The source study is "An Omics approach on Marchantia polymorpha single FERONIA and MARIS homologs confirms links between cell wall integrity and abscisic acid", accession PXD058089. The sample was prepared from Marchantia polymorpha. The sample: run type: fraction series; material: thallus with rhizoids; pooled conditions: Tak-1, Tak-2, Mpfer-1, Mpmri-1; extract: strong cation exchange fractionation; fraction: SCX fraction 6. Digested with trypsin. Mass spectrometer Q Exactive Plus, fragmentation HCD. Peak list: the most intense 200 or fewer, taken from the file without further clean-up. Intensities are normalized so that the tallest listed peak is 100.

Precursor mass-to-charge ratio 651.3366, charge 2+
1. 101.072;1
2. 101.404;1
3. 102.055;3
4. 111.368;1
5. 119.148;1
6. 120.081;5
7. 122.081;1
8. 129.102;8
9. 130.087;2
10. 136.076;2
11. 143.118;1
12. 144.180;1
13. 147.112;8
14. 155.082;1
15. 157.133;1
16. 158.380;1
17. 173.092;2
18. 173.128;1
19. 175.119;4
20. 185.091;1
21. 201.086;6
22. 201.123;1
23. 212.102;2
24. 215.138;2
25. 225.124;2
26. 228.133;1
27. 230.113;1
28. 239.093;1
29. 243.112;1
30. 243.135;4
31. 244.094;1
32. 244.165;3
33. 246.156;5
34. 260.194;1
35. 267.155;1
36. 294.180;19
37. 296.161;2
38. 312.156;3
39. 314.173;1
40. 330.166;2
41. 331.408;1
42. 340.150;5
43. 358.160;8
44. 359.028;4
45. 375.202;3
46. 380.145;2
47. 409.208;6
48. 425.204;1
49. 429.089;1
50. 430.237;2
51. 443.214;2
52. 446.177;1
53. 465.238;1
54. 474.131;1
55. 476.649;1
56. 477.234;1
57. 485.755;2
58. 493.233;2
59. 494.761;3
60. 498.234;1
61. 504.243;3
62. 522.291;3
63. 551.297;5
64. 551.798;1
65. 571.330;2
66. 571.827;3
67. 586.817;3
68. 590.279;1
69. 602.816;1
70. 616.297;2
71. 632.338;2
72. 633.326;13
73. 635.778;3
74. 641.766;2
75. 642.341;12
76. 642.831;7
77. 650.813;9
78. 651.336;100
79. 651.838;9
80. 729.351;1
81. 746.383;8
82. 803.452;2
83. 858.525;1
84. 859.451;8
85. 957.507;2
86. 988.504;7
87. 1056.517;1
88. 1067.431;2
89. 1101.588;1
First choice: EALELNKEEAR
Reliability: confident, 99%
PTMs: none
Calculated monoisotopic mass: 1300.6623 Da
Share of listed intensity explained: 55%
Bonds covered: 10 of 10
Precursor neutral mass: 1300.659 Da
Stretches of unproven order: none
Marked peaks:
102.055: a1
173.092: a2
175.119: y1
201.086: b2
246.156: y2
296.161: b3-18
314.173: b3
375.202: y3
425.204: b4-18
430.237: y7^2
443.214: b4
485.755: y8-18^2
494.761: y8^2
504.243: y4
551.297: y9^2
551.798: y9^2 iso1
586.817: y10^2
632.338: y5
642.341: parent-18^2
642.831: parent-17^2
651.336: parent^2
651.838: parent^2 iso1
729.351: y6-17
746.383: y6
859.451: y7
988.504: y8
1056.517: b9
1101.588: y9